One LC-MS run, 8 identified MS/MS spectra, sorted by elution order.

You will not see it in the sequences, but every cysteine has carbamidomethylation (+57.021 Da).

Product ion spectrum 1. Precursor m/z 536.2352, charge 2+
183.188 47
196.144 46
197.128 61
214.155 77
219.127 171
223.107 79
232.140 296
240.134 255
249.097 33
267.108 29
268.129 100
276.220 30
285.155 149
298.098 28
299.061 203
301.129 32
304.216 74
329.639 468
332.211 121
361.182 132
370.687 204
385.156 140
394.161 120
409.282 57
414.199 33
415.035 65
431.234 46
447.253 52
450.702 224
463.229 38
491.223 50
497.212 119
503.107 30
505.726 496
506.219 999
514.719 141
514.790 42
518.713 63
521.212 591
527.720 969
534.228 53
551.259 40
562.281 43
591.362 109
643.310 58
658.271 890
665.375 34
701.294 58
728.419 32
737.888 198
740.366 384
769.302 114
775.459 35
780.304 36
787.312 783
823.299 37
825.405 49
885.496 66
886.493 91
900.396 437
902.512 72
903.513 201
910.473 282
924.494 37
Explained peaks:
mz,ion
527.720,precursor-NH3^2+
658.271,y5
787.312,y6
521.212,y4
329.639,y5^2+
900.396,y7
232.140,y2
450.702,y7^2+
285.155,b2
385.156,y6-H2O^2+
361.182,y3
394.161,y6^2+
769.302,y6-H2O
268.129,b2-NH3
534.228,b4-NH3
551.259,b4
823.299,b6-NH3
414.199,b3
249.097,internal EH-H2O
267.108,internal EH
298.098,internal HC
Proposed peptide: (carb)-QIEHCEGR, 0.99
Precursor neutral mass: 1070.456 Da

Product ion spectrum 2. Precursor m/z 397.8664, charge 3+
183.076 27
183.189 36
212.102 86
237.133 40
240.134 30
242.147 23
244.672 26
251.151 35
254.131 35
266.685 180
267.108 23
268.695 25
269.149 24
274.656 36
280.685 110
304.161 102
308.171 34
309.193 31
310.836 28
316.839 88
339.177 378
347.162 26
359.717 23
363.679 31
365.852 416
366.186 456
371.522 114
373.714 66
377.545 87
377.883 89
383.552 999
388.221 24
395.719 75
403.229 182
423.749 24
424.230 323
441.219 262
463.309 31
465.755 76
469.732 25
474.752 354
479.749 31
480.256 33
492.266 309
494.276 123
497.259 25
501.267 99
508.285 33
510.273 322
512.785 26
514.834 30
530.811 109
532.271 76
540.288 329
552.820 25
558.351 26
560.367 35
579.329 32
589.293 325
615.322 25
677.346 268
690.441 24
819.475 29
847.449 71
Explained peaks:
mz,ion
339.177,y5^2+
474.752,y8^2+
540.288,y4
424.230,y7^2+
510.273,y9^2+
677.346,y5
441.219,y3
304.161,y2
501.267,y9-H2O^2+
316.839,y8^3+
395.719,y6^2+
847.449,y7
308.171,internal GLH
Proposed peptide: (carb)-EATGLHVHER, 0.99
Precursor neutral mass: 1190.577 Da

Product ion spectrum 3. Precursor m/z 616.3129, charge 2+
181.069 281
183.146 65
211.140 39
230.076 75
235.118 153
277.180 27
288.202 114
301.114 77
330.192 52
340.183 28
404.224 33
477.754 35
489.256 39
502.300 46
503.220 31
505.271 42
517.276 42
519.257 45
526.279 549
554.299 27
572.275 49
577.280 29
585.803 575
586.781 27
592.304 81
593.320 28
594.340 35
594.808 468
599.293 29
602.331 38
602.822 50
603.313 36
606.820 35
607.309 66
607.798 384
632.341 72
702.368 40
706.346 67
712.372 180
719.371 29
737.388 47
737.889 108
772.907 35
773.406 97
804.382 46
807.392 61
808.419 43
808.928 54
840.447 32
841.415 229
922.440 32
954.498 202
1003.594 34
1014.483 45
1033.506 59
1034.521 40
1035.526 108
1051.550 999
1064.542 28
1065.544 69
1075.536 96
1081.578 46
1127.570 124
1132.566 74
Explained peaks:
mz,ion
1051.550,y9
526.279,y9^2+
607.798,precursor-NH3^2+
841.415,y7
954.498,y8
712.372,y6
288.202,y2
607.309,precursor-H2O^2+
517.276,y9-H2O^2+
1034.521,y9-NH3
477.754,y8^2+
340.183,internal PLE
554.299,y4
Proposed peptide: (carb)-HPLEGTHELR, 0.99
Precursor neutral mass: 1230.611 Da

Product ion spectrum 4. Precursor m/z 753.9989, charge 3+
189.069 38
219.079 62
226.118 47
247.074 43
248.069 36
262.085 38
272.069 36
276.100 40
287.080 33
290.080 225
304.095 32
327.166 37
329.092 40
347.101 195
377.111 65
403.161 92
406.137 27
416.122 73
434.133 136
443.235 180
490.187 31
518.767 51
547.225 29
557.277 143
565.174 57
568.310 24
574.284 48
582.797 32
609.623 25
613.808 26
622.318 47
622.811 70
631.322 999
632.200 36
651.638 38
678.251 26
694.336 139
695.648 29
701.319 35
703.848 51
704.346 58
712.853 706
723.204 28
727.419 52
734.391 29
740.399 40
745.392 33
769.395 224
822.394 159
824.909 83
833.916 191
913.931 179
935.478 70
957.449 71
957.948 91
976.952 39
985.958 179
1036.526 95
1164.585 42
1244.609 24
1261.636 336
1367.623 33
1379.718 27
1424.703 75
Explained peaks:
mz,ion
631.322,y11^2+
712.853,y12^2+
1261.636,y11
290.080,b2
769.395,y13^2+
347.101,b3
833.916,y14^2+
443.235,y4
913.931,y15^2+
985.958,y17^2+
822.394,y7
557.277,y5
694.336,y6
434.133,b4
1036.526,y9
403.161,internal CEI
957.948,y16^2+ 13C
824.909,y14-H2O^2+
1424.703,y12
416.122,b4-H2O
957.449,y16^2+
622.811,y11-NH3^2+
935.478,y8
377.111,internal SCE
704.346,y12-NH3^2+
703.848,y12-H2O^2+
518.767,y9^2+
574.284,y10-NH3^2+
622.318,y11-H2O^2+
226.118,internal PQ
1164.585,y10
329.092,b3-H2O
276.100,internal MGS
976.952,y17-H2O^2+
262.085,a2
189.069,internal MG
327.166,internal PQT
272.069,b2-H2O
248.069,internal SC
701.319,y18^3+
582.797,y10^2+
723.204,b6
406.137,a4
1244.609,y11-NH3
568.310,internal PQTIQ
Proposed peptide: (carb)-DMGSCEIYPQTIQHNPNGR, 0.99
Precursor neutral mass: 2258.975 Da

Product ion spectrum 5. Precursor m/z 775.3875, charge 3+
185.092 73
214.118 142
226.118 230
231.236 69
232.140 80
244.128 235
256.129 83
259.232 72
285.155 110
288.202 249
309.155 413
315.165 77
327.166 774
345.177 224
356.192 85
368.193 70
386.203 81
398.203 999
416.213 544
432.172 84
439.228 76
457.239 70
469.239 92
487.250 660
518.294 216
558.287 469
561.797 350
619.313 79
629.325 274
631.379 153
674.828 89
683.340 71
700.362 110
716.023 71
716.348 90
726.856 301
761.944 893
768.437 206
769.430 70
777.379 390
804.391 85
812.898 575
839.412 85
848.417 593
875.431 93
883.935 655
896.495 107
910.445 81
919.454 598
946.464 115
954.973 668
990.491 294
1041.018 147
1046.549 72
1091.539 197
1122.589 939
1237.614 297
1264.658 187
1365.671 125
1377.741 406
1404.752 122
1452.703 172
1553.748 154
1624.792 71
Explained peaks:
mz,ion
398.203,b4-H2O
1122.589,y9
327.166,b3-H2O
954.973,y18^2+
487.250,b5
883.935,y16^2+
919.454,y17^2+
848.417,y15^2+
812.898,y14^2+
416.213,b4
558.287,b6
777.379,y13^2+
561.797,y9^2+
726.856,y12^2+
1237.614,y10
990.491,y19^2+
629.325,b7
288.202,y2
244.128,b2
226.118,b2-H2O
345.177,b3
518.294,y4
768.437,y6
1091.539,y21^2+
1452.703,y12
1553.748,y13
631.379,y5
1041.018,y20^2+
214.118,internal AAA
1365.671,y11
946.464,y18-NH3^2+
285.155,internal AAAA
700.362,b8
896.495,y7
875.431,y16-NH3^2+
469.239,b5-H2O
674.828,y11-NH3^2+
804.391,y14-NH3^2+
839.412,y15-H2O^2+
432.172,internal TSQD
910.445,y17-H2O^2+
619.313,y10^2+
315.165,internal TAAA
683.340,y11^2+
1624.792,y14
Proposed peptide: (carb)-VTTAAAAAATSQDPEQHLTELR, 0.99
Precursor neutral mass: 2323.141 Da

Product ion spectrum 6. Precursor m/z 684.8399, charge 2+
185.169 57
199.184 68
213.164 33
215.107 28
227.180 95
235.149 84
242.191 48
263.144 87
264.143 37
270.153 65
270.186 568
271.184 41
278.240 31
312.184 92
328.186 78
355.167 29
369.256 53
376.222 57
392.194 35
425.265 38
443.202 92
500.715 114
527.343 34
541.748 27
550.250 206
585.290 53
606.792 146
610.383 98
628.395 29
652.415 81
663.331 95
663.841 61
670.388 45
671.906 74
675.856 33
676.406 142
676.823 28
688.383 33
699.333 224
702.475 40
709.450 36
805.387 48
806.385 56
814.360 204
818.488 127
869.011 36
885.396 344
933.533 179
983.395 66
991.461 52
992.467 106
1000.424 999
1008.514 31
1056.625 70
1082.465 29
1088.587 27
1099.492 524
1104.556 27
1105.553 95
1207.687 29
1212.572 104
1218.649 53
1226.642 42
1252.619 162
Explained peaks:
mz,ion
1000.424,y8
1099.492,y9
885.396,y7
699.333,y5
550.250,y9^2+
814.360,y6
606.792,y10^2+
500.715,y8^2+
1212.572,y10
443.202,y7^2+
328.186,internal LVD
983.395,y8-NH3
585.290,y4
425.265,y3
1082.465,y9-NH3
Proposed peptide: (carb)-LLVDADNCLHR, 0.99
Precursor neutral mass: 1367.665 Da

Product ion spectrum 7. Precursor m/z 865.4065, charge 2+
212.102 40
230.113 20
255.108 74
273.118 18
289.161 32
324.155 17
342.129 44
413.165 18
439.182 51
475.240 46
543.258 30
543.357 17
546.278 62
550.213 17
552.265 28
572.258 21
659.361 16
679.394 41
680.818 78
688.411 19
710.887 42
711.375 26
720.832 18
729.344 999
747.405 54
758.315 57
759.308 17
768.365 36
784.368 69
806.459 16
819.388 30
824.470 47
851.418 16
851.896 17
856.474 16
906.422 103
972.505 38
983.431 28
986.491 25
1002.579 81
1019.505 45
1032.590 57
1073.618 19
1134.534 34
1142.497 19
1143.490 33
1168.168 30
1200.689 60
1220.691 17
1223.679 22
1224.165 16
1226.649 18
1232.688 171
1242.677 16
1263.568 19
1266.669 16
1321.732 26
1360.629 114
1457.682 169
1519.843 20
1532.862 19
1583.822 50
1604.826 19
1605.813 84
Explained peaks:
mz,ion
729.344,y12^2+
1457.682,y12
1360.629,y11
906.422,y7
680.818,y11^2+
255.108,b2-H2O
784.368,y13-H2O^2+
546.278,y4
439.182,internal PPED
475.240,y3
1019.505,y8
342.129,internal PED
1134.534,y9
289.161,y2
819.388,y6
552.265,internal PPEDI
1263.568,y10
720.832,y12-NH3^2+
273.118,b2
324.155,internal PPE
659.361,y5
Proposed peptide: (carb)-TQPPEDISCIAWNR, 0.90
Precursor neutral mass: 1728.798 Da

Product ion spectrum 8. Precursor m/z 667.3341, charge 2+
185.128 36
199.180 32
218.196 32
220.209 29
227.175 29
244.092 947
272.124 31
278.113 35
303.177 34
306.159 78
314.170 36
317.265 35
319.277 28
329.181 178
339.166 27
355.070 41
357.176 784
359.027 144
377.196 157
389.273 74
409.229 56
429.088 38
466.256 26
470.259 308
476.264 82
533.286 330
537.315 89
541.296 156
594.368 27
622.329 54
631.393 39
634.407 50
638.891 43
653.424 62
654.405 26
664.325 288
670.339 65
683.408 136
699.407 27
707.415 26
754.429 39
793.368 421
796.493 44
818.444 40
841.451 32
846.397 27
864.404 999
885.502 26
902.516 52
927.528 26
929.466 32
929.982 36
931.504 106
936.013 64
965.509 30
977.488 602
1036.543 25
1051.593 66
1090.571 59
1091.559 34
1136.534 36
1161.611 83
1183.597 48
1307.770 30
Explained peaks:
mz,ion
864.404,y8
244.092,b2
357.176,b3
977.488,y9
793.368,y7
533.286,y5
470.259,b4
664.325,y6
329.181,a3
377.196,y3
541.296,b5
1161.611,y11
476.264,y4
306.159,y2
670.339,b6
1090.571,y10
314.170,internal LAE
185.128,internal AL
199.180,internal LL-CO
227.175,internal LL
339.166,b3-H2O
846.397,y8-H2O
Proposed peptide: (carb)-EALLAEMGVAMR, 0.99
Precursor neutral mass: 1332.654 Da

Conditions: The sample originates from Homo sapiens. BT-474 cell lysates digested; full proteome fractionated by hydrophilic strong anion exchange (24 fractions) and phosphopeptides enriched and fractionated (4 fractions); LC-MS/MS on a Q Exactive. Sample details: strain: BT-474; material: cultured breast cancer cells; extract: full proteome, hydrophilic strong anion exchange fractionation; fraction: 10. Digestion protease: trypsin. Frag. method: HCD.